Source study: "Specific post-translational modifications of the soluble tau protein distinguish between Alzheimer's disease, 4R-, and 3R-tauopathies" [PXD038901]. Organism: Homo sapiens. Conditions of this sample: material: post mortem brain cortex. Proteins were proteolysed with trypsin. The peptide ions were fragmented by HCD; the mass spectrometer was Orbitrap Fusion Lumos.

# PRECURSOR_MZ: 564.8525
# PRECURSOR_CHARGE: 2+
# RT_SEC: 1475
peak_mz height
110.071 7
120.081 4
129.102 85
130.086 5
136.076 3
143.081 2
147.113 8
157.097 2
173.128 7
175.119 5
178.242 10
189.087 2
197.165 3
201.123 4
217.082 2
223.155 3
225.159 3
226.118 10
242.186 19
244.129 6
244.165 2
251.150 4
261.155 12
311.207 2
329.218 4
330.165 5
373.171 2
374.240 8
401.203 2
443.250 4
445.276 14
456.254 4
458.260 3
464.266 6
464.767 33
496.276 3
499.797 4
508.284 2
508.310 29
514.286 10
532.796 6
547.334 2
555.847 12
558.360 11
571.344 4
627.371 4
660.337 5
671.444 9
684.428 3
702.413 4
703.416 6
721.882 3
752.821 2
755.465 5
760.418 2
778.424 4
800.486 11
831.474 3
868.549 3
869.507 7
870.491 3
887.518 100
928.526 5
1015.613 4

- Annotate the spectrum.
  y(8): 887.518
y(1)-H2O: 129.102
y(9)²⁺: 508.310
b(2): 242.186
y(4): 445.276
y(2): 261.155
parent-H2O²⁺: 555.847
y(7): 800.486
y(5): 558.360
y(6): 671.444
y(1): 147.113
y(3): 374.240
y(8)-H2O: 869.507
y(2)-NH3: 244.129
SEI internal: 330.165
b(7): 755.465
y(1)-NH3: 130.086
b(5): 571.344
SEII internal: 443.250
b(3): 329.218
y(9): 1015.613
y(9)-NH3²⁺: 499.797
b(4): 458.260
b(2)-NH3: 225.159
b(6): 684.428
b(8): 868.549
y(8)-NH3: 870.491
SE-CO internal: 189.087
b(3)-H2O: 311.207
SE internal: 217.082

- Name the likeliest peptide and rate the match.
  1) LKSEIIALNK (0.99)

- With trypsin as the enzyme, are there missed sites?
  It contains 1, located after K2.